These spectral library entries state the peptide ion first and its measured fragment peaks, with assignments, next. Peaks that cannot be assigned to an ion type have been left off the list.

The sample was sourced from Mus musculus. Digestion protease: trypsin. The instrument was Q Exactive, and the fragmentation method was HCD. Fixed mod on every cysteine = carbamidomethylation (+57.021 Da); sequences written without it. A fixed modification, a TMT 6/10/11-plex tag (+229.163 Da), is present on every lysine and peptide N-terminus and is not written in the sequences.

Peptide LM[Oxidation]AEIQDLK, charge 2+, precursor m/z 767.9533
230.171 999 intact tag
315.260 270 a1
343.255 283 b1
357.178 19 int IQD
376.276 323 y1
426.292 139 b2-CH4SO
489.361 580 y2
490.290 44 b2
497.330 76 b3-CH4SO
604.388 90 y3
626.372 246 b4-CH4SO
690.371 34 b4
715.421 25 y4-NH3
732.448 80 y4
735.951 488 p-CH4SO 2+
739.458 75 b5-CH4SO
803.453 19 b5
845.532 82 y5
867.515 48 b6-CH4SO
974.577 38 y6
982.542 223 b7-CH4SO
1045.613 46 y7
1095.630 29 b8-CH4SO
1128.647 85 y8-CH4SO
Posterior probability: 99%